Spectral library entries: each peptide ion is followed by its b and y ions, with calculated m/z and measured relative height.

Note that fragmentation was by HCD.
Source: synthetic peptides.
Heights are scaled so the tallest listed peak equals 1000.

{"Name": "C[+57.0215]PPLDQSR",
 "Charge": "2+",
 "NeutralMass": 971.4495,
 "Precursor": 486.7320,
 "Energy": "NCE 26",
 "ions": [[175.119,377,"y1"],[258.091,113,"b2"],[262.151,39,"y2"],[355.143,40,"b3"],[358.190,476,"y6^2+"],[390.210,94,"y3"],[406.717,593,"y7^2+"],[468.228,11,"b4"],[505.237,144,"y4"],[583.254,14,"b5"],[618.321,85,"y5"],[715.373,1000,"y6"],[812.426,33,"y7"]]}

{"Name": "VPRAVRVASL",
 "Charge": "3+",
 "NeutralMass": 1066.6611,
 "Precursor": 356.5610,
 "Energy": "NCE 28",
 "ions": [[132.102,93,"y1"],[219.134,39,"y2"],[340.222,66,"b6^2+"],[353.230,8,"b3"],[389.756,29,"b7^2+"],[424.267,9,"b4"],[425.275,142,"b8^2+"],[436.277,20,"y8^2+"],[468.791,424,"b9^2+"],[484.804,1000,"y9^2+"],[545.341,19,"y5"],[644.409,4,"y6"],[715.446,26,"y7"],[849.542,5,"b8"]]}

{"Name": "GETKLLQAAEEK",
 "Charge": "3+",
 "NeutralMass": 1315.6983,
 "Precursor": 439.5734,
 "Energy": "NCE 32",
 "ions": [[147.113,308,"y1"],[187.071,506,"b2"],[238.621,49,"y4^2+"],[274.140,29,"y5^2+"],[276.155,452,"y2"],[288.119,40,"b3"],[321.695,41,"b6^2+"],[385.724,17,"b7^2+"],[405.198,241,"y3"],[416.214,79,"b4"],[451.253,17,"y8^2+"],[476.235,530,"y4"],[515.301,135,"y9^2+"],[529.298,305,"b5"],[547.272,1000,"y5"],[565.824,327,"y10^2+"],[642.382,190,"b6"],[675.331,257,"y6"],[770.441,51,"b7"],[788.415,257,"y7"],[901.499,336,"y8"]]}

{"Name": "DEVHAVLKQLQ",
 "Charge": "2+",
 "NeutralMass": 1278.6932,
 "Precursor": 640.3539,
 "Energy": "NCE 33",
 "ions": [[147.076,1000,"y1"],[245.077,510,"b2"],[260.160,595,"y2"],[344.145,44,"b3"],[388.219,74,"y3"],[446.748,13,"b8^2+"],[468.785,743,"y8^2+"],[481.204,415,"b4"],[510.777,292,"b9^2+"],[516.314,263,"y4"],[518.319,177,"y9^2+"],[552.241,561,"b5"],[567.319,266,"b10^2+"],[582.840,57,"y10^2+"],[629.398,225,"y5"],[651.310,538,"b6"],[728.466,189,"y6"],[764.394,371,"b7"],[799.504,282,"y7"],[892.489,126,"b8"],[936.562,125,"y8"],[1020.547,103,"b9"],[1035.631,14,"y9"],[1133.631,62,"b10"]]}

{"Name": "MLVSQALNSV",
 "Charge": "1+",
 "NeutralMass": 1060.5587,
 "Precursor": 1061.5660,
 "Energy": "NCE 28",
 "ions": [[205.118,12,"y2"],[245.132,305,"b2"],[319.161,79,"y3"],[344.200,266,"b3"],[431.232,120,"b4"],[432.245,55,"y4"],[503.282,103,"y5"],[559.291,223,"b5"],[630.328,1000,"b6"],[631.341,95,"y6"],[718.373,100,"y7"],[743.412,351,"b7"],[817.441,30,"y8"],[857.455,137,"b8"],[944.487,219,"b9"]]}

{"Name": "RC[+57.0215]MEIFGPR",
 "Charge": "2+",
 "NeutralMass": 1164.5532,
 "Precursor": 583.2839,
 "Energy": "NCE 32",
 "ions": [[175.119,1000,"y1"],[272.172,79,"y2"],[317.139,39,"b2"],[329.193,88,"y3"],[448.180,19,"b3"],[476.262,132,"y4"],[505.233,19,"y8^2+"],[577.222,468,"b4"],[589.346,289,"y5"],[690.306,297,"b5"],[718.388,91,"y6"],[837.375,365,"b6"],[849.429,240,"y7"],[894.396,391,"b7"],[991.449,100,"b8"],[1009.459,478,"y8"]]}

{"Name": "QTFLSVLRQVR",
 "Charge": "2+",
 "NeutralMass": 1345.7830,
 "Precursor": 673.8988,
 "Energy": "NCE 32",
 "ions": [[175.119,1000,"y1"],[230.114,405,"b2"],[274.187,81,"y2"],[377.182,205,"b3"],[385.753,29,"y6^2+"],[402.246,185,"y3"],[429.269,48,"y7^2+"],[485.811,61,"y8^2+"],[490.266,67,"b4"],[537.309,42,"b9^2+"],[558.347,46,"y4"],[559.346,211,"y9^2+"],[577.298,39,"b5"],[586.843,33,"b10^2+"],[609.870,151,"y10^2+"],[671.431,47,"y5"],[676.366,26,"b6"],[770.500,50,"y6"],[857.532,148,"y7"],[945.552,80,"b8"],[970.616,97,"y8"],[1073.610,78,"b9"],[1117.684,79,"y9"],[1172.679,331,"b10"]]}

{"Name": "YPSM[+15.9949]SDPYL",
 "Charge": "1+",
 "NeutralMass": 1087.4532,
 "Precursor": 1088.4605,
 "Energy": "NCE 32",
 "ions": [[261.123,519,"b2"],[295.165,147,"y2"],[348.155,187,"b3"],[392.218,516,"y3"],[495.191,198,"b4"],[507.245,122,"y4"],[582.223,93,"b5"],[697.250,1000,"b6"],[794.303,68,"b7"],[925.397,113,"y8"],[957.366,82,"b8"]]}